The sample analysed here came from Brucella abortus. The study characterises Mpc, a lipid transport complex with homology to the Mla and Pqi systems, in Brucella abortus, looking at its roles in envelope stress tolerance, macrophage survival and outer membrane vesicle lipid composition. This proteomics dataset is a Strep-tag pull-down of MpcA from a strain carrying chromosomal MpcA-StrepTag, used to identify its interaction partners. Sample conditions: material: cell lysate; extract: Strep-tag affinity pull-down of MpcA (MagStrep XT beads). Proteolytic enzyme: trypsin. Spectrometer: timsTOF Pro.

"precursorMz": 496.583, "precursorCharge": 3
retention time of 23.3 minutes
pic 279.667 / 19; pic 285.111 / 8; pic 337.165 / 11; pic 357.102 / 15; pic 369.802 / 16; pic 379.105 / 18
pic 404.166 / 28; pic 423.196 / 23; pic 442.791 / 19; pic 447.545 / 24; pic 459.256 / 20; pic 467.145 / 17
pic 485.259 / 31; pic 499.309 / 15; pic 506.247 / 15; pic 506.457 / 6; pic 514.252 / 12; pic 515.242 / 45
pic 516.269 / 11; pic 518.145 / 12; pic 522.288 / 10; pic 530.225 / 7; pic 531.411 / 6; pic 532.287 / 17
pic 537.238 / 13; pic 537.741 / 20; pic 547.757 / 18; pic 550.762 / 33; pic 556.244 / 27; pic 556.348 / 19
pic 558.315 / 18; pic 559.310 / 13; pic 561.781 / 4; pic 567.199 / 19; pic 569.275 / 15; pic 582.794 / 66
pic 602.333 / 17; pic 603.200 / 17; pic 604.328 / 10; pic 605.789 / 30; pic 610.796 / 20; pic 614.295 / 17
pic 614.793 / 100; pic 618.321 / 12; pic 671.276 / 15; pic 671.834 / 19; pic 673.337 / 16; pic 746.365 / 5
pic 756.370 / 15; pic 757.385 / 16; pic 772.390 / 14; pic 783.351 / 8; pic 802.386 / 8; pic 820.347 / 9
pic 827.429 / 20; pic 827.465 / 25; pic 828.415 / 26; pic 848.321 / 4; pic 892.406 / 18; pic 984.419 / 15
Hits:
- FLAGAHAM(ox)DVHFR | 90%
Chemical formula: C67H98N20O17S
Share of listed intensity explained: 10%
Backbone bonds with an ion: 4 of 12
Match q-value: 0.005
From protein: Glucose-6-phosphate isomerase (pgi, Q57F73)
Interpreted peaks:
- 506.25: b10-H2O 2+
- 515.24: b10 2+
- 558.32: y4
- 614.30: y11 2+
- 673.34: y5